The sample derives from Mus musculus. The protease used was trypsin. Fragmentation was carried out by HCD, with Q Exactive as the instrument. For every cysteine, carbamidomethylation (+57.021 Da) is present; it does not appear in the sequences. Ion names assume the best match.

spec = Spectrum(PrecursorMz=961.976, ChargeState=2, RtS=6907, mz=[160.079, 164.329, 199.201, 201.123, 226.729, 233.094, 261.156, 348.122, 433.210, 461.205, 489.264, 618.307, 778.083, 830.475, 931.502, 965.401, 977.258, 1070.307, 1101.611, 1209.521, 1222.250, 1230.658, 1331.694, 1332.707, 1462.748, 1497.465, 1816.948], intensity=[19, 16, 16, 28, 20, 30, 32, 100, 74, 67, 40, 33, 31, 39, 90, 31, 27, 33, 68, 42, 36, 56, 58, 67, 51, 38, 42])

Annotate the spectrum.
b3 348.122, y8 931.502, a4 433.210, y10 1101.611, b4 461.205, y12 13C 1332.707, y12 1331.694, y11 1230.658, y13 1462.748, y4 489.264, y7 830.475, y5 618.307, y2 261.156, b2 233.094

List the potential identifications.
MTDIMTEGITIVEDINK, probability 99%

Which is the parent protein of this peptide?
Syntaxin-binding protein 1 (Stxbp1, O08599), residues 47 to 63.

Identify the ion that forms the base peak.
That peak, m/z 348.122, is b3: the first 3 residues (MTD), charge 1+.

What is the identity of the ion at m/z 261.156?
That peak, m/z 261.156, is y2: the last 2 residues (NK), charge 1+.